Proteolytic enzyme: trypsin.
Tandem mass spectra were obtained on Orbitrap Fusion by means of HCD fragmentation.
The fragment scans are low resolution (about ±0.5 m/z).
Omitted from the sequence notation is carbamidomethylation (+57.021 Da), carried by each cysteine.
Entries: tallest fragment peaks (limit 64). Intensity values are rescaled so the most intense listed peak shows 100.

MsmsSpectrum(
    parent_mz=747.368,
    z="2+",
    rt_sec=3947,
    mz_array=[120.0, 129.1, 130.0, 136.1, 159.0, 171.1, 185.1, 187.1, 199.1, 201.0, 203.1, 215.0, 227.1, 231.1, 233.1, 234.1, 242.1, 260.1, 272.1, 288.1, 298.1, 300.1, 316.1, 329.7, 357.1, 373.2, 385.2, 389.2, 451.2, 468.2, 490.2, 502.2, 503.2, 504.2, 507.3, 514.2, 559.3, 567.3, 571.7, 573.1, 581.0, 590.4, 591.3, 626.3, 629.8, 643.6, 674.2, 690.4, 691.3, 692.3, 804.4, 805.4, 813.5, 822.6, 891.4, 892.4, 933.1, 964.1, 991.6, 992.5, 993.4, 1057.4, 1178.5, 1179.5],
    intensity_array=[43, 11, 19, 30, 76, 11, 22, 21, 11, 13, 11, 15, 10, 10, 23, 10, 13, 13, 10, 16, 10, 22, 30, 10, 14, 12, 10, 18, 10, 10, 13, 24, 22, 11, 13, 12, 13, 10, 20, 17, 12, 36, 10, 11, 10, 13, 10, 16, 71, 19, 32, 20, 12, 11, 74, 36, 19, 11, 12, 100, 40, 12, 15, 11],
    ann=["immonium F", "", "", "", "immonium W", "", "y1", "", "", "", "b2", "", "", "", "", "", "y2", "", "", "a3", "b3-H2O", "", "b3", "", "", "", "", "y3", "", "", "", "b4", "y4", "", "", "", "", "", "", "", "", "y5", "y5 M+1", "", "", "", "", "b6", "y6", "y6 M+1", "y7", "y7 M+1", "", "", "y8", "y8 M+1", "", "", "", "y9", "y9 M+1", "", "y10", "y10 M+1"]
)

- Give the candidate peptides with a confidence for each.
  {"SDIWTSITSNFGR(+10)": "confident, 99%"}

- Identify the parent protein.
  Synchronized import protein 1 (SYO1, Q07395), residues 119 to 131.

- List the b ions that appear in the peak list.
  b2, b3, b4 and b6.